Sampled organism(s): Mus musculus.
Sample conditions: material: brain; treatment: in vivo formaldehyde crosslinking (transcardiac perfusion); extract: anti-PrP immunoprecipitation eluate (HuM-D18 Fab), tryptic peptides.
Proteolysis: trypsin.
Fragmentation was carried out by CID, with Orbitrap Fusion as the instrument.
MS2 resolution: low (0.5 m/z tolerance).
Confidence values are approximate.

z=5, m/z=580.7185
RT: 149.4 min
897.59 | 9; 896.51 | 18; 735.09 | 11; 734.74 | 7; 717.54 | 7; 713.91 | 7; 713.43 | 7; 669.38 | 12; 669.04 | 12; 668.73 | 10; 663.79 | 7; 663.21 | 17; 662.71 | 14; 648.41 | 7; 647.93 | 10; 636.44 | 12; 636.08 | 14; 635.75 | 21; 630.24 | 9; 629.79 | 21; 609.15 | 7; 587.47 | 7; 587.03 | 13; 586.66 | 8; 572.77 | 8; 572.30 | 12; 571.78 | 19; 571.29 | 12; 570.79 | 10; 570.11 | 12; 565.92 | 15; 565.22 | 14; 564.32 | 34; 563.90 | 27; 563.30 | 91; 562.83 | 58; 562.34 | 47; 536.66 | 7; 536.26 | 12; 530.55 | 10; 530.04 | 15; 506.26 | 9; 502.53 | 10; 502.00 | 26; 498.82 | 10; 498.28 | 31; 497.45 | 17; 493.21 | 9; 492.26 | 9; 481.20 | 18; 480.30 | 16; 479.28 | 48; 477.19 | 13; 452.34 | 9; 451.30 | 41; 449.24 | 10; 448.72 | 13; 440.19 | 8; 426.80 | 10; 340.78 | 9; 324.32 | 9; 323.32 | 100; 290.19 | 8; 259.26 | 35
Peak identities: [(562.83, "b_10++"), (451.30, "y_1"), (498.28, "b_9++"), (896.51, "b_8"), (448.72, "b_8++"), (647.93, "b_12++"), (452.34, "y_1 13C"), (897.59, "b_8 13C"), (290.19, "b_5++ or y_2++"), (713.43, "b_13++")]
Best hit: VIHDNFGIVEGLMTTVHAITATQK(itraq8) (almost certain, 99%)
Elemental formula: C122[13C]7H211N34[15N]O38S; Theoretical neutral mass: 2898.5580 Da; Order not shown by the fragments: V1-I8, G11-L12, T14-Q23